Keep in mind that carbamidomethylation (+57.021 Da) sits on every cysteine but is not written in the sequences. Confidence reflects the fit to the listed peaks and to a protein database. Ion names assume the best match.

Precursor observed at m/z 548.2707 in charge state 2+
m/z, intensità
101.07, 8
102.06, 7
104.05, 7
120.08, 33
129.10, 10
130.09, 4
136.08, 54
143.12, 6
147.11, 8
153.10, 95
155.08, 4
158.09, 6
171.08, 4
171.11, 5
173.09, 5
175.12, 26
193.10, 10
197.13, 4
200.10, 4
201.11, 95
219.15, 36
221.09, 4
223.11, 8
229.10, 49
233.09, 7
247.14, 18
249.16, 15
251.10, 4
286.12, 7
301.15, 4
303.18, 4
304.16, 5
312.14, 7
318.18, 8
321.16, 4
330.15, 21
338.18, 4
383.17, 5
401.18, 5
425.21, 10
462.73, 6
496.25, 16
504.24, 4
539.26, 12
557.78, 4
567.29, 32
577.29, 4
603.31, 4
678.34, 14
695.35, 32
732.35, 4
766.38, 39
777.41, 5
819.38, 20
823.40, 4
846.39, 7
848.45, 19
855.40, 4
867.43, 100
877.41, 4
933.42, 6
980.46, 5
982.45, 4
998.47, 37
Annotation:
- y8+, 867.43
- a2+, 201.11
- immonium Y, 136.08
- b2+, 229.10
- y7+, 766.38
- y9+, 998.47
- y5+, 567.29
- y6+, 695.35
- y1+, 175.12
- b3+, 330.15
- y4+, 496.25
- precursor-H2O++, 539.26
- y3+, 425.21
- internal SY-CO, 223.11
- immonium Q, 101.07
- internal MT, 233.09
- b3-H2O+, 312.14
- immonium M, 104.05
- y1-NH3+, 158.09
- y9-H2O+, 980.46
- internal TA, 173.09
- b4-H2O+, 383.17
- b4+, 401.18
- internal TA-H2O, 155.08
- y2-NH3+, 321.16
- internal AQ, 200.10
- internal TAQ, 301.15
- internal SY, 251.10
- y2+, 338.18
Top candidate: PMTAQAASYR - highly likely, 90%
Chemical formula: C46H74N14O15S; Calculated monoisotopic mass: 1094.5179 Da; Explained intensity: 61%; Bond coverage: 9 of 9; Protein: RNA-binding protein 14 (RBM14, Q96PK6); Protein's organism: Homo sapiens; Precursor neutral mass: 1094.527 Da; Stretches of unproven order: none

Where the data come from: This one is from Homo sapiens. The sample: method: strong cation exchange fractionation; extract: strong cation exchange peptide fraction; fraction: SCX fraction 3. Fragmentation | HCD.